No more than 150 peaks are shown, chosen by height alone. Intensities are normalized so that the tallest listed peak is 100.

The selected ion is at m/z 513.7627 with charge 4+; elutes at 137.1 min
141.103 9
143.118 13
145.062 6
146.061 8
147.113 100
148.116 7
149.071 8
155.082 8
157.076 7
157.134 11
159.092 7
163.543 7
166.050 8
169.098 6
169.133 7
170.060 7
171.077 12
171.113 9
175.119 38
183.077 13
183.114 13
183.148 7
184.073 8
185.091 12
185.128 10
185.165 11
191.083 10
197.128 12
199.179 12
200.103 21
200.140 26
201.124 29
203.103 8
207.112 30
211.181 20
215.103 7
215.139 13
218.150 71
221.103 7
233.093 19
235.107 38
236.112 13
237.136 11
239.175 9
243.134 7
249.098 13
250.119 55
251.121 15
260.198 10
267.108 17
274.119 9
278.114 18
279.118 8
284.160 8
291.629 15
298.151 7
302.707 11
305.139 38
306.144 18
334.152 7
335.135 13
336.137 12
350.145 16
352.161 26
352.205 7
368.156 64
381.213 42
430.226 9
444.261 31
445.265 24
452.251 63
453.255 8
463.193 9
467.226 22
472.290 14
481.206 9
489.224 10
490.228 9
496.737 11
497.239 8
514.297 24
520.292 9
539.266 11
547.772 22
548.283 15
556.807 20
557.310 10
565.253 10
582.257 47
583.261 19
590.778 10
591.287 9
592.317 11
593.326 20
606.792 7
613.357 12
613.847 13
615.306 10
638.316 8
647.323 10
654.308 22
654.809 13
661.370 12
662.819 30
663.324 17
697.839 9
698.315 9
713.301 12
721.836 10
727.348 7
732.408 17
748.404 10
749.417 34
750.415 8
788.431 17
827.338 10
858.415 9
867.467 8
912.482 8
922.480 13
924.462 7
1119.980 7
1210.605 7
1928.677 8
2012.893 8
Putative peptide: TEHVDMNLLRDYIAYAK
Confidence in the match: 99%
Competing matches: -
Modifications: none; Elemental formula: C91H142N24O28S; Backbone bonds with an ion: 11 of 16; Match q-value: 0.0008; From protein: DNA replication licensing factor mcm-4 (mcm-4, Q95XQ8); Precursor neutral mass: 2051.022 Da
Labelled peaks: 147.113 -> y1, 218.150 -> y2, 368.156 -> b3, 452.251 -> y4, 582.257 -> b5, 381.213 -> y3, 662.819 -> b11^2+, 201.124 -> y2-17, 200.140 -> y2-18, 352.161 -> int. HVD, 467.226 -> b4, 654.308 -> b11-17^2+, 556.807 -> y9^2+, 583.261 -> b5 isotope, 306.144 -> int. AYA, 663.324 -> b11^2+ isotope, 350.145 -> b3-18, 291.629 -> b5^2+, 548.283 -> int. LRDY, 654.809 -> b11-17^2+ isotope, 661.370 -> y11-18^2+, 713.301 -> b6, 613.357 -> y10^2+, 557.310 -> y9^2+ isotope, 827.338 -> b7, 481.206 -> int. EHVD, 453.255 -> y4 isotope, 203.103 -> a2, 148.116 -> y1 isotope

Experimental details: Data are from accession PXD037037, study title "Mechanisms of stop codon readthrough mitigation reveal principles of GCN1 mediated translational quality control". The study covers Caenorhabditis elegans and Homo sapiens. Proteins were proteolysed with trypsin. The measurements used Q Exactive HF as the mass spectrometer and HCD for fragmentation.